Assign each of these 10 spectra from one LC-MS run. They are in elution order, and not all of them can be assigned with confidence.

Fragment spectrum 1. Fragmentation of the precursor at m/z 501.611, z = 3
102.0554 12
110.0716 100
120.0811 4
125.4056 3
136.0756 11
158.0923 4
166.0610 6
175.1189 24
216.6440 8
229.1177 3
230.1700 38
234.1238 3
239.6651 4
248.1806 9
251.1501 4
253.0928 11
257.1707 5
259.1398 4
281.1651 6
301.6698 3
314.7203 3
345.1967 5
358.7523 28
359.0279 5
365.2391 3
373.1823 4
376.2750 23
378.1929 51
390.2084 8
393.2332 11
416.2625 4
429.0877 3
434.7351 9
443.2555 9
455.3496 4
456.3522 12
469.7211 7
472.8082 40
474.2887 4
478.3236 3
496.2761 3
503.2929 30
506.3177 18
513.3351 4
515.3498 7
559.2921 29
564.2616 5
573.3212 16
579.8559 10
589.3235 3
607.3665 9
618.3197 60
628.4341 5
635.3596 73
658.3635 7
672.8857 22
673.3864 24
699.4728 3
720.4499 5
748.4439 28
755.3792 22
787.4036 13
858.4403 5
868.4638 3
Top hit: (+229.16)-YIEIHDINTR
Assignment confidence: very strong
Theoretical neutral mass: 1501.8092 Da
Intensity explained: 62%
Bonds covered: 8 of 9
Observed mass: 1501.811 Da
Fragment matches:
102.0554 12 Imm-E
110.0716 100 Imm-H
120.0811 4 unassigned
125.4056 3 unassigned
136.0756 11 Imm-Y
158.0923 4 y1-NH3
166.0610 6 unassigned
175.1189 24 y1
216.6440 8 unassigned
229.1177 3 internal DI
230.1700 38 intact tag
234.1238 3 unassigned
239.6651 4 unassigned
248.1806 9 unassigned
251.1501 4 internal IH
253.0928 11 internal HD
257.1707 5 unassigned
259.1398 4 y2-NH3
281.1651 6 unassigned
301.6698 3 unassigned
314.7203 3 unassigned
345.1967 5 unassigned
358.7523 28 unassigned
359.0279 5 unassigned
365.2391 3 a1
373.1823 4 y3-NH3
376.2750 23 unassigned
378.1929 51 y6 2+
390.2084 8 y3
393.2332 11 b1
416.2625 4 unassigned
429.0877 3 unassigned
434.7351 9 y7 2+
443.2555 9 b5 2+
455.3496 4 unassigned
456.3522 12 unassigned
469.7211 7 unassigned
472.8082 40 unassigned
474.2887 4 unassigned
478.3236 3 a2
496.2761 3 unassigned
503.2929 30 y4
506.3177 18 b2
513.3351 4 unassigned
515.3498 7 unassigned
559.2921 29 unassigned
564.2616 5 unassigned
573.3212 16 unassigned
579.8559 10 unassigned
589.3235 3 unassigned
607.3665 9 a3
618.3197 60 y5
628.4341 5 unassigned
635.3596 73 b3
658.3635 7 unassigned
672.8857 22 unassigned
673.3864 24 unassigned
699.4728 3 unassigned
720.4499 5 a4
748.4439 28 b4
755.3792 22 y6
787.4036 13 unassigned
858.4403 5 unassigned
868.4638 3 y7

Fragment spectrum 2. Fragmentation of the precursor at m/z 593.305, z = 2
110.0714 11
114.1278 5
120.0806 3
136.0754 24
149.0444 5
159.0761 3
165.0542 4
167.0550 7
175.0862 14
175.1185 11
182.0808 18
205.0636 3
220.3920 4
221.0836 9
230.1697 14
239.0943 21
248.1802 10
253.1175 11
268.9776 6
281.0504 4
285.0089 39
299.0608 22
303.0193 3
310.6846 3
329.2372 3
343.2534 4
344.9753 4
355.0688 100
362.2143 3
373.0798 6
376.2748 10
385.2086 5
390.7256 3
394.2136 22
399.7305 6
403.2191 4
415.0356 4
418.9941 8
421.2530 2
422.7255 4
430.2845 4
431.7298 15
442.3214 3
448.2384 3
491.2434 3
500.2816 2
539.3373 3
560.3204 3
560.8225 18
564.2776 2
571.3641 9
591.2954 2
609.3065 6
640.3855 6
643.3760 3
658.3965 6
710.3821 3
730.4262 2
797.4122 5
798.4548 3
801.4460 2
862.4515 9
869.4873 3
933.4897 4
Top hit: (+229.16)-VLESM(+15.99)GAAY
Assignment confidence: very strong
Theoretical neutral mass: 1184.5950 Da
Intensity explained: 20%
Bonds covered: 7 of 8
Observed mass: 1184.595 Da
Fragment matches:
110.0714 11 unassigned
114.1278 5 unassigned
120.0806 3 unassigned
136.0754 24 Imm-Y
149.0444 5 unassigned
159.0761 3 unassigned
165.0542 4 unassigned
167.0550 7 unassigned
175.0862 14 unassigned
175.1185 11 unassigned
182.0808 18 y1
205.0636 3 unassigned
220.3920 4 unassigned
221.0836 9 unassigned
230.1697 14 intact tag
239.0943 21 unassigned
248.1802 10 unassigned
253.1175 11 y2
268.9776 6 unassigned
281.0504 4 unassigned
285.0089 39 unassigned
299.0608 22 unassigned
303.0193 3 unassigned
310.6846 3 unassigned
329.2372 3 b1
343.2534 4 unassigned
344.9753 4 unassigned
355.0688 100 unassigned
362.2143 3 unassigned
373.0798 6 unassigned
376.2748 10 unassigned
385.2086 5 unassigned
390.7256 3 unassigned
394.2136 22 unassigned
399.7305 6 unassigned
403.2191 4 unassigned
415.0356 4 unassigned
418.9941 8 unassigned
421.2530 2 unassigned
422.7255 4 unassigned
430.2845 4 unassigned
431.7298 15 unassigned
442.3214 3 b2
448.2384 3 unassigned
491.2434 3 unassigned
500.2816 2 unassigned
539.3373 3 unassigned
560.3204 3 unassigned
560.8225 18 unassigned
564.2776 2 unassigned
571.3641 9 b3
591.2954 2 unassigned
609.3065 6 unassigned
640.3855 6 b4-H2O
643.3760 3 unassigned
658.3965 6 b4
710.3821 3 unassigned
730.4262 2 unassigned
797.4122 5 unassigned
798.4548 3 b6-CH4SO
801.4460 2 unassigned
862.4515 9 b6
869.4873 3 b7-CH4SO
933.4897 4 b7

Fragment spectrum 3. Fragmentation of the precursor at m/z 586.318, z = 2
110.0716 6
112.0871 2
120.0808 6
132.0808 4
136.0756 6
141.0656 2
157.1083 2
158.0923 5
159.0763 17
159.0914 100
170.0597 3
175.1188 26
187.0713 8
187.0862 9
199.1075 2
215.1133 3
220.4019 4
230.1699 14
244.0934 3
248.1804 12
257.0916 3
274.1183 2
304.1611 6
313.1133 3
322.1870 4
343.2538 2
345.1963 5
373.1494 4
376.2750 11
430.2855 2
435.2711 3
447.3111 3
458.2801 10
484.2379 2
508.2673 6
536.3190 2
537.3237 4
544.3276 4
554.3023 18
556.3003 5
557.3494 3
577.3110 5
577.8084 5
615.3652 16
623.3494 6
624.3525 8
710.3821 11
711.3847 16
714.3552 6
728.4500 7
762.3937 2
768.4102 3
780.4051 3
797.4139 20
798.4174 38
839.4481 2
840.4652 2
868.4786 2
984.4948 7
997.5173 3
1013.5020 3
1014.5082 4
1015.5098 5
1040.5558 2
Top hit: (+229.16)-LDYFATGR
Assignment confidence: moderate
Observed mass: 1170.621 Da
Fragment matches:
110.0716 6 unassigned
112.0871 2 Imm-R-NH3
120.0808 6 Imm-F
132.0808 4 unassigned
136.0756 6 Imm-Y
141.0656 2 unassigned
157.1083 2 y1-H2O
158.0923 5 y1-NH3
159.0763 17 unassigned
159.0914 100 unassigned
170.0597 3 unassigned
175.1188 26 y1
187.0713 8 unassigned
187.0862 9 unassigned
199.1075 2 unassigned
215.1133 3 y2-NH3
220.4019 4 unassigned
230.1699 14 intact tag
244.0934 3 unassigned
248.1804 12 unassigned
257.0916 3 unassigned
274.1183 2 unassigned
304.1611 6 unassigned
313.1133 3 unassigned
322.1870 4 unassigned
343.2538 2 b1
345.1963 5 unassigned
373.1494 4 unassigned
376.2750 11 unassigned
430.2855 2 a2
435.2711 3 unassigned
447.3111 3 unassigned
458.2801 10 b2
484.2379 2 unassigned
508.2673 6 unassigned
536.3190 2 unassigned
537.3237 4 unassigned
544.3276 4 unassigned
554.3023 18 unassigned
556.3003 5 unassigned
557.3494 3 unassigned
577.3110 5 parent-H2O 2+
577.8084 5 parent-NH3 2+
615.3652 16 unassigned
623.3494 6 unassigned
624.3525 8 unassigned
710.3821 11 unassigned
711.3847 16 unassigned
714.3552 6 y6
728.4500 7 unassigned
762.3937 2 unassigned
768.4102 3 b4
780.4051 3 unassigned
797.4139 20 unassigned
798.4174 38 unassigned
839.4481 2 b5
840.4652 2 unassigned
868.4786 2 unassigned
984.4948 7 unassigned
997.5173 3 b7
1013.5020 3 unassigned
1014.5082 4 unassigned
1015.5098 5 unassigned
1040.5558 2 unassigned

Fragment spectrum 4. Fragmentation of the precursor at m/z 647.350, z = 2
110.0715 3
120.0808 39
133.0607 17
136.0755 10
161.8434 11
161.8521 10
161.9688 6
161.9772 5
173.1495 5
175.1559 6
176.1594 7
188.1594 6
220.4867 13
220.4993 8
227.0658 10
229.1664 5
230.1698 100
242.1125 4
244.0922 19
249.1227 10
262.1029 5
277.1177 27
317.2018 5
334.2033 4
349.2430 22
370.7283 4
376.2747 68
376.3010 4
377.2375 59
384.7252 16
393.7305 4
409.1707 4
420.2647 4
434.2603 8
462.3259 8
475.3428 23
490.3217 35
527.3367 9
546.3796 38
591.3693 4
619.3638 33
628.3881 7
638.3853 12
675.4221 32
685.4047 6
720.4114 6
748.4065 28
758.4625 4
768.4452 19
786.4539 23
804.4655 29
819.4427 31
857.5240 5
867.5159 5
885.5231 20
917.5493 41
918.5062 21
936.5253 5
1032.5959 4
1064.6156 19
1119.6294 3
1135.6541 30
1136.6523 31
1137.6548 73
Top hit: (+229.16)-SPITGTVFEN
Assignment confidence: very strong
Theoretical neutral mass: 1292.6815 Da
Intensity explained: 26%
Bonds covered: 8 of 9
Observed mass: 1292.685 Da
Fragment matches:
110.0715 3 unassigned
120.0808 39 Imm-F
133.0607 17 y1
136.0755 10 unassigned
161.8434 11 unassigned
161.8521 10 unassigned
161.9688 6 unassigned
161.9772 5 unassigned
173.1495 5 unassigned
175.1559 6 unassigned
176.1594 7 unassigned
188.1594 6 unassigned
220.4867 13 unassigned
220.4993 8 unassigned
227.0658 10 unassigned
229.1664 5 unassigned
230.1698 100 intact tag
242.1125 4 unassigned
244.0922 19 y2-H2O
249.1227 10 unassigned
262.1029 5 y2
277.1177 27 unassigned
317.2018 5 b1
334.2033 4 unassigned
349.2430 22 unassigned
370.7283 4 unassigned
376.2747 68 unassigned
376.3010 4 unassigned
377.2375 59 unassigned
384.7252 16 unassigned
393.7305 4 unassigned
409.1707 4 y3
420.2647 4 unassigned
434.2603 8 unassigned
462.3259 8 unassigned
475.3428 23 unassigned
490.3217 35 unassigned
527.3367 9 b3
546.3796 38 unassigned
591.3693 4 unassigned
619.3638 33 unassigned
628.3881 7 b4
638.3853 12 unassigned
675.4221 32 unassigned
685.4047 6 b5
720.4114 6 unassigned
748.4065 28 unassigned
758.4625 4 a6
768.4452 19 b6-H2O
786.4539 23 b6
804.4655 29 unassigned
819.4427 31 unassigned
857.5240 5 a7
867.5159 5 b7-H2O
885.5231 20 b7
917.5493 41 unassigned
918.5062 21 unassigned
936.5253 5 unassigned
1032.5959 4 b8
1064.6156 19 unassigned
1119.6294 3 unassigned
1135.6541 30 unassigned
1136.6523 31 unassigned
1137.6548 73 unassigned

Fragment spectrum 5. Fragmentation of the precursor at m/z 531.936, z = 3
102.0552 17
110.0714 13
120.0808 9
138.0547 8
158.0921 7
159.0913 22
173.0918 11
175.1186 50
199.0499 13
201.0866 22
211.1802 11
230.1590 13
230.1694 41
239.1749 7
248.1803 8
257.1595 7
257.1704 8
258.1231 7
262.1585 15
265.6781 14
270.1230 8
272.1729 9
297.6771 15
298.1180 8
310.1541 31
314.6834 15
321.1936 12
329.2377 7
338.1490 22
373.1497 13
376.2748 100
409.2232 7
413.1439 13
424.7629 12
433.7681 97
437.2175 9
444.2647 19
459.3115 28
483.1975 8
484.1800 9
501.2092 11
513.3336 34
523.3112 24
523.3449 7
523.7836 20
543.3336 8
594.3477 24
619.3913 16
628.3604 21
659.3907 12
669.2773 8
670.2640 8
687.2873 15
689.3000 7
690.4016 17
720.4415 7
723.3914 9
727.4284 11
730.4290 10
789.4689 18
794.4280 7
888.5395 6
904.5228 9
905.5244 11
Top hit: QWDAWIAEAM(+15.99)K(+229.16)
Assignment confidence: very strong
Theoretical neutral mass: 1592.7860 Da
Intensity explained: 42%
Bonds covered: 7 of 10
Observed mass: 1592.786 Da
Fragment matches:
102.0552 17 Imm-E
110.0714 13 unassigned
120.0808 9 unassigned
138.0547 8 unassigned
158.0921 7 unassigned
159.0913 22 Imm-W
173.0918 11 unassigned
175.1186 50 unassigned
199.0499 13 unassigned
201.0866 22 unassigned
211.1802 11 unassigned
230.1590 13 y2-CH4SO 2+
230.1694 41 intact tag
239.1749 7 unassigned
248.1803 8 unassigned
257.1595 7 unassigned
257.1704 8 unassigned
258.1231 7 unassigned
262.1585 15 y2 2+
265.6781 14 y3-CH4SO 2+
270.1230 8 unassigned
272.1729 9 unassigned
297.6771 15 y3 2+
298.1180 8 b2-NH3
310.1541 31 unassigned
314.6834 15 unassigned
321.1936 12 unassigned
329.2377 7 unassigned
338.1490 22 unassigned
373.1497 13 internal WDA
376.2748 100 y1
409.2232 7 unassigned
413.1439 13 b3-NH3
424.7629 12 unassigned
433.7681 97 unassigned
437.2175 9 unassigned
444.2647 19 unassigned
459.3115 28 y2-CH4SO
483.1975 8 b4-H2O
484.1800 9 b4-NH3
501.2092 11 b4
513.3336 34 unassigned
523.3112 24 y2
523.3449 7 unassigned
523.7836 20 unassigned
543.3336 8 unassigned
594.3477 24 y3
619.3913 16 unassigned
628.3604 21 unassigned
659.3907 12 y4-CH4SO
669.2773 8 b5-H2O
670.2640 8 b5-NH3
687.2873 15 b5
689.3000 7 unassigned
690.4016 17 unassigned
720.4415 7 unassigned
723.3914 9 y4
727.4284 11 unassigned
730.4290 10 y5-CH4SO
789.4689 18 unassigned
794.4280 7 y5
888.5395 6 unassigned
904.5228 9 unassigned
905.5244 11 unassigned

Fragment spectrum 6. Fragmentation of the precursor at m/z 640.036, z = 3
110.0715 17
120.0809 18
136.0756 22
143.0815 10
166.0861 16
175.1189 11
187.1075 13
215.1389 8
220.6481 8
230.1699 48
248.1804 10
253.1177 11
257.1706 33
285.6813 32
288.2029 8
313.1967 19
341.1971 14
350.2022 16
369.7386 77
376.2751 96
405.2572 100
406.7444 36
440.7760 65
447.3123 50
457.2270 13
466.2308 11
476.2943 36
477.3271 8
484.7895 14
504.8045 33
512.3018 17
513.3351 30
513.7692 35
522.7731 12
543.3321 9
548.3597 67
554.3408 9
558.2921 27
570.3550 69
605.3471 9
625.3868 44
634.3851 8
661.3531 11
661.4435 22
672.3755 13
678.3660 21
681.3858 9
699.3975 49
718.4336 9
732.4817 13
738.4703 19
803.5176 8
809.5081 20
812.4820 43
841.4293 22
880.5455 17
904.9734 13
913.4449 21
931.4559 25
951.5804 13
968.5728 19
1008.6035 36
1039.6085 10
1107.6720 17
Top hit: (+229.16)-ELAEN(+0.98)GSIAAALTAK(+229.16)
Assignment confidence: strong
Theoretical neutral mass: 1917.0825 Da
Intensity explained: 23%
Bonds covered: 9 of 14
Observed mass: 1917.086 Da
Fragment matches:
110.0715 17 unassigned
120.0809 18 unassigned
136.0756 22 unassigned
143.0815 10 unassigned
166.0861 16 unassigned
175.1189 11 unassigned
187.1075 13 unassigned
215.1389 8 unassigned
220.6481 8 unassigned
230.1699 48 intact tag
248.1804 10 unassigned
253.1177 11 unassigned
257.1706 33 unassigned
285.6813 32 unassigned
288.2029 8 unassigned
313.1967 19 unassigned
341.1971 14 unassigned
350.2022 16 unassigned
369.7386 77 unassigned
376.2751 96 y1
405.2572 100 unassigned
406.7444 36 unassigned
440.7760 65 unassigned
447.3123 50 y2
457.2270 13 unassigned
466.2308 11 unassigned
476.2943 36 unassigned
477.3271 8 unassigned
484.7895 14 unassigned
504.8045 33 unassigned
512.3018 17 unassigned
513.3351 30 unassigned
513.7692 35 unassigned
522.7731 12 unassigned
543.3321 9 b3
548.3597 67 y3
554.3408 9 unassigned
558.2921 27 unassigned
570.3550 69 unassigned
605.3471 9 unassigned
625.3868 44 unassigned
634.3851 8 unassigned
661.3531 11 unassigned
661.4435 22 y4
672.3755 13 b4
678.3660 21 unassigned
681.3858 9 unassigned
699.3975 49 unassigned
718.4336 9 unassigned
732.4817 13 y5
738.4703 19 unassigned
803.5176 8 y6
809.5081 20 unassigned
812.4820 43 unassigned
841.4293 22 unassigned
880.5455 17 unassigned
904.9734 13 unassigned
913.4449 21 b7-H2O
931.4559 25 b7
951.5804 13 unassigned
968.5728 19 unassigned
1008.6035 36 unassigned
1039.6085 10 unassigned
1107.6720 17 unassigned

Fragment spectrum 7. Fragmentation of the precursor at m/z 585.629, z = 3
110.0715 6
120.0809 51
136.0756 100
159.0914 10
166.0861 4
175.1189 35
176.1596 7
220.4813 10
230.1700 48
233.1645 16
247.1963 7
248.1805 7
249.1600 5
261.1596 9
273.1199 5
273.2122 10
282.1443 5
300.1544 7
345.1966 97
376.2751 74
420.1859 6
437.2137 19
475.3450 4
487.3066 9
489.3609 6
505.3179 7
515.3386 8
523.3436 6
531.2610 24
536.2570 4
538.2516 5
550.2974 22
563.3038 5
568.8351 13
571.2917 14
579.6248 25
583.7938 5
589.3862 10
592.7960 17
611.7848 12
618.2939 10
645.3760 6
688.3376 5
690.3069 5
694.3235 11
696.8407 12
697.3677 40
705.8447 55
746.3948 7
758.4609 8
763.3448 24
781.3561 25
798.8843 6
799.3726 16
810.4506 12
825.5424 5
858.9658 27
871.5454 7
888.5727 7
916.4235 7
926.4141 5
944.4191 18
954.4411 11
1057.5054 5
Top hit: (+229.16)-GEDYSYIFLFDR as its M+1 isotope
Assignment confidence: very strong
Theoretical neutral mass: 1752.8562 Da
Intensity explained: 43%
Bonds covered: 8 of 11
Observed mass: 1753.865 Da (M+1 peak)
Fragment matches:
110.0715 6 unassigned
120.0809 51 Imm-F
136.0756 100 Imm-Y
159.0914 10 unassigned
166.0861 4 unassigned
175.1189 35 y1
176.1596 7 unassigned
220.4813 10 unassigned
230.1700 48 intact tag
233.1645 16 unassigned
247.1963 7 unassigned
248.1805 7 unassigned
249.1600 5 unassigned
261.1596 9 unassigned
273.1199 5 y2-NH3
273.2122 10 unassigned
282.1443 5 unassigned
300.1544 7 unassigned
345.1966 97 unassigned
376.2751 74 unassigned
420.1859 6 y3-NH3
437.2137 19 y3
475.3450 4 unassigned
487.3066 9 unassigned
489.3609 6 unassigned
505.3179 7 unassigned
515.3386 8 unassigned
523.3436 6 unassigned
531.2610 24 b3
536.2570 4 unassigned
538.2516 5 unassigned
550.2974 22 y4
563.3038 5 unassigned
568.8351 13 unassigned
571.2917 14 unassigned
579.6248 25 unassigned
583.7938 5 unassigned
589.3862 10 unassigned
592.7960 17 unassigned
611.7848 12 unassigned
618.2939 10 unassigned
645.3760 6 unassigned
688.3376 5 unassigned
690.3069 5 unassigned
694.3235 11 b4
696.8407 12 unassigned
697.3677 40 y5
705.8447 55 unassigned
746.3948 7 unassigned
758.4609 8 unassigned
763.3448 24 b5-H2O
781.3561 25 b5
798.8843 6 unassigned
799.3726 16 unassigned
810.4506 12 y6
825.5424 5 unassigned
858.9658 27 unassigned
871.5454 7 unassigned
888.5727 7 unassigned
916.4235 7 a6
926.4141 5 b6-H2O
944.4191 18 b6
954.4411 11 unassigned
1057.5054 5 b7

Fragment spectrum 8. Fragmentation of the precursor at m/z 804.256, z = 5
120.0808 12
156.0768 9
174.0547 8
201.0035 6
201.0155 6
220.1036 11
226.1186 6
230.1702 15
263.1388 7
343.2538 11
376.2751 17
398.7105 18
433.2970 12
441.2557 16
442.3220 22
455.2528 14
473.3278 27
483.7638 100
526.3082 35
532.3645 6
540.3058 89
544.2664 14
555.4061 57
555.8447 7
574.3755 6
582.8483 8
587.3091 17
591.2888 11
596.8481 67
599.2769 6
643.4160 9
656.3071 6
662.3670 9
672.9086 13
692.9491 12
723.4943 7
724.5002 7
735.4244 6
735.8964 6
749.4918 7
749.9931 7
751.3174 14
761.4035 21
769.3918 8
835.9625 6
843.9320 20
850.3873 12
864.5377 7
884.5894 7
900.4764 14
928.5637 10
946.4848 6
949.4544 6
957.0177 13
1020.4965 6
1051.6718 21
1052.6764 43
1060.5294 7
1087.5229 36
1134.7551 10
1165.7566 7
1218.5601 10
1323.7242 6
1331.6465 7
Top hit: (+229.16)-EGK(+229.16)PEAGDLDSELLFTETELVK(+229.16)PAEVVGK(+229.16)
Assignment confidence: strong
Theoretical neutral mass: 4016.2381 Da
Intensity explained: 16%
Bonds covered: 12 of 28
Observed mass: 4016.244 Da
Fragment matches:
120.0808 12 Imm-F
156.0768 9 unassigned
174.0547 8 unassigned
201.0035 6 unassigned
201.0155 6 unassigned
220.1036 11 unassigned
226.1186 6 unassigned
230.1702 15 intact tag
263.1388 7 unassigned
343.2538 11 unassigned
376.2751 17 y1
398.7105 18 unassigned
433.2970 12 y2
441.2557 16 unassigned
442.3220 22 unassigned
455.2528 14 unassigned
473.3278 27 unassigned
483.7638 100 unassigned
526.3082 35 unassigned
532.3645 6 y3
540.3058 89 unassigned
544.2664 14 unassigned
555.4061 57 unassigned
555.8447 7 unassigned
574.3755 6 unassigned
582.8483 8 unassigned
587.3091 17 unassigned
591.2888 11 unassigned
596.8481 67 unassigned
599.2769 6 unassigned
643.4160 9 y8 2+
656.3071 6 unassigned
662.3670 9 unassigned
672.9086 13 unassigned
692.9491 12 y9 2+
723.4943 7 unassigned
724.5002 7 unassigned
735.4244 6 unassigned
735.8964 6 b10 2+
749.4918 7 y10 2+
749.9931 7 y10 2+ isotope
751.3174 14 unassigned
761.4035 21 unassigned
769.3918 8 unassigned
835.9625 6 unassigned
843.9320 20 b12 2+
850.3873 12 unassigned
864.5377 7 y12 2+
884.5894 7 unassigned
900.4764 14 b13 2+
928.5637 10 y7
946.4848 6 unassigned
949.4544 6 unassigned
957.0177 13 b14 2+
1020.4965 6 unassigned
1051.6718 21 unassigned
1052.6764 43 unassigned
1060.5294 7 unassigned
1087.5229 36 unassigned
1134.7551 10 unassigned
1165.7566 7 unassigned
1218.5601 10 unassigned
1323.7242 6 unassigned
1331.6465 7 unassigned

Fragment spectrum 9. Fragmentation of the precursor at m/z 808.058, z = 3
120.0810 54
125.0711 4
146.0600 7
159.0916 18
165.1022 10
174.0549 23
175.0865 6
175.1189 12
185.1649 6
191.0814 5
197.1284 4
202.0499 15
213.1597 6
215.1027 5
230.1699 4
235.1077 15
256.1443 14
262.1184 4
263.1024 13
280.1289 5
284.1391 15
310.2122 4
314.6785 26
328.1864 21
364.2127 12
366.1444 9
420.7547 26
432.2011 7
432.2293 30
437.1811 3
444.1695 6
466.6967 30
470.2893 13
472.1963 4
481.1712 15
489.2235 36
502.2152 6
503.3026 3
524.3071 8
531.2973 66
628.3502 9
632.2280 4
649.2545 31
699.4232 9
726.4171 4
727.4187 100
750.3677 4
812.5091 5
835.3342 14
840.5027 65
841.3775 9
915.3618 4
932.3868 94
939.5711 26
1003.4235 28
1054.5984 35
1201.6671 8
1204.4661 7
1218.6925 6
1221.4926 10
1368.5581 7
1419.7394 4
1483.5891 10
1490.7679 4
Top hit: (+229.16)-SDVPVLVDFW(+31.99)APWC(+57.02)GPC(+57.02)R
Assignment confidence: strong
Theoretical neutral mass: 2421.1449 Da
Intensity explained: 83%
Bonds covered: 15 of 17
Observed mass: 2421.152 Da
Fragment matches:
120.0810 54 Imm-F
125.0711 4 unassigned
146.0600 7 unassigned
159.0916 18 Imm-W
165.1022 10 unassigned
174.0549 23 unassigned
175.0865 6 unassigned
175.1189 12 y1
185.1649 6 internal VL-CO
191.0814 5 unassigned
197.1284 4 internal VP
202.0499 15 unassigned
213.1597 6 internal VL
215.1027 5 internal DV
230.1699 4 intact tag
235.1077 15 internal DF-CO
256.1443 14 internal PW-CO
262.1184 4 unassigned
263.1024 13 internal DF
280.1289 5 unassigned
284.1391 15 internal PW
310.2122 4 internal PVL
314.6785 26 unassigned
328.1864 21 internal LVD
364.2127 12 unassigned
366.1444 9 internal FW(+31.99)
420.7547 26 unassigned
432.2011 7 y3
432.2293 30 b2
437.1811 3 internal FW(+31.99)A
444.1695 6 internal PWC(+57.02)
466.6967 30 y7 2+
470.2893 13 unassigned
472.1963 4 y4-NH3
481.1712 15 internal DFW(+31.99)
489.2235 36 y4
502.2152 6 y8 2+
503.3026 3 a3
524.3071 8 internal PVLVD
531.2973 66 b3
628.3502 9 b4
632.2280 4 y5-NH3
649.2545 31 y5
699.4232 9 a5
726.4171 4 unassigned
727.4187 100 b5
750.3677 4 unassigned
812.5091 5 a6
835.3342 14 y6
840.5027 65 b6
841.3775 9 unassigned
915.3618 4 y7-NH3
932.3868 94 y7
939.5711 26 b7
1003.4235 28 y8
1054.5984 35 b8
1201.6671 8 b9
1204.4661 7 y9-NH3
1218.6925 6 unassigned
1221.4926 10 y9
1368.5581 7 y10
1419.7394 4 b10
1483.5891 10 y11
1490.7679 4 b11

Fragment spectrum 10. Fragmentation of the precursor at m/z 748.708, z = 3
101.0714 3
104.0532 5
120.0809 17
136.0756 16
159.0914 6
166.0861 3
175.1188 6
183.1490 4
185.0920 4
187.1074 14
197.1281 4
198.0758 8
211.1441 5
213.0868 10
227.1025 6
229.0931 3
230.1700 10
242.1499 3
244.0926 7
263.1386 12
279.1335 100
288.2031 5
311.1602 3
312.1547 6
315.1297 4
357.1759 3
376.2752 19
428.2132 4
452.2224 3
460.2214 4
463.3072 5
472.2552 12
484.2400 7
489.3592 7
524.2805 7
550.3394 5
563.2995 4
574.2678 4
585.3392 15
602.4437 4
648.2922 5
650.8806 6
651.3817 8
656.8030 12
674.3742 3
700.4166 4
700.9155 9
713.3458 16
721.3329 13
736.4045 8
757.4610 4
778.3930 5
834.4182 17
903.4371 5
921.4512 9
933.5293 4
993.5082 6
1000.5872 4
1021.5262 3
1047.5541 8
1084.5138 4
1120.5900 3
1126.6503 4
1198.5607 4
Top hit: (+229.16)-DDGGFLSYNNLADQLIPY
Assignment confidence: strong
Theoretical neutral mass: 2243.0949 Da
Intensity explained: 41%
Bonds covered: 8 of 17
Observed mass: 2243.102 Da
Fragment matches:
101.0714 3 Imm-Q
104.0532 5 unassigned
120.0809 17 Imm-F
136.0756 16 Imm-Y
159.0914 6 unassigned
166.0861 3 unassigned
175.1188 6 unassigned
183.1490 4 unassigned
185.0920 4 unassigned
187.1074 14 unassigned
197.1281 4 unassigned
198.0758 8 unassigned
211.1441 5 unassigned
213.0868 10 unassigned
227.1025 6 unassigned
229.0931 3 unassigned
230.1700 10 intact tag
242.1499 3 unassigned
244.0926 7 unassigned
263.1386 12 unassigned
279.1335 100 y2
288.2031 5 unassigned
311.1602 3 unassigned
312.1547 6 unassigned
315.1297 4 internal ADQ
357.1759 3 internal DQL
376.2752 19 unassigned
428.2132 4 internal LADQ
452.2224 3 unassigned
460.2214 4 b2
463.3072 5 unassigned
472.2552 12 unassigned
484.2400 7 unassigned
489.3592 7 unassigned
524.2805 7 unassigned
550.3394 5 unassigned
563.2995 4 unassigned
574.2678 4 b4
585.3392 15 unassigned
602.4437 4 unassigned
648.2922 5 unassigned
650.8806 6 unassigned
651.3817 8 unassigned
656.8030 12 unassigned
674.3742 3 unassigned
700.4166 4 unassigned
700.9155 9 unassigned
713.3458 16 unassigned
721.3329 13 b5
736.4045 8 unassigned
757.4610 4 unassigned
778.3930 5 unassigned
834.4182 17 b6
903.4371 5 b7-H2O
921.4512 9 b7
933.5293 4 unassigned
993.5082 6 unassigned
1000.5872 4 unassigned
1021.5262 3 unassigned
1047.5541 8 unassigned
1084.5138 4 b8
1120.5900 3 unassigned
1126.6503 4 unassigned
1198.5607 4 b9

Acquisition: Sample organism: Oceanidesulfovibrio marinus. Experimental condition: run type: fraction series; strain: CS1; material: cells. Proteins were subjected to digestion with trypsin. The measurements used Q Exactive Plus as the mass spectrometer and HCD for fragmentation.